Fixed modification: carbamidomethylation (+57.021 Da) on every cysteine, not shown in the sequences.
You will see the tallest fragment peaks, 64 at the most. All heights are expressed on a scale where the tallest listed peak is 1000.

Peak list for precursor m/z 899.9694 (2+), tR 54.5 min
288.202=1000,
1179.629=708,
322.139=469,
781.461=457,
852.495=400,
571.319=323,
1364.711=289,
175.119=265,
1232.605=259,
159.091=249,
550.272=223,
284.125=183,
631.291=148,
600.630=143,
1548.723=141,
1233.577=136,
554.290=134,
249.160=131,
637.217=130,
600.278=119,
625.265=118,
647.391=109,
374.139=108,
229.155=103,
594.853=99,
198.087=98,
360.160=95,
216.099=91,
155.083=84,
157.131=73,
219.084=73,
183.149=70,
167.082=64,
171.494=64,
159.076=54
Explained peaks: {"y1": 175.119, "y2": 288.202, "y5": 571.319, "y7": 781.461, "y8": 852.495, "y11": 1179.629, "y13": 1364.711, "b2": 159.076, "b3": 322.139, "y5-NH3": 554.290, "internal PAD": 284.125}
Sequences that fit:
* SAYIANPTEAPIPADLR - 99%
Modifications: none; Monoisotopic mass: 1797.9261 Da; Mass error: -1.0 ppm; Cleavages seen: 9 of 16; Protein: Aminopeptidase (MMYC01_201659, A0A175WFB6); Position in protein: 692-708; Specificity: one end was not made by the enzyme; Stretches of unproven order: S1-A2, A5-N6, P7-E9, P11-I12, P13-D15

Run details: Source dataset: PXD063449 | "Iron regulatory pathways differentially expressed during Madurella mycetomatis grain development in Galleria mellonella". The sample is from Madurella mycetomatis. Sample details: strain: MM55; material: mycelia; treatment: iron limitation; time: 7 days; medium: iron-deplete yeast nitrogen base with glucose and glutamine, pH 6.5; extract: SDS lysate, FASP tryptic digest. Cleaved with trypsin. Which instrument and fragmentation? Q Exactive and HCD.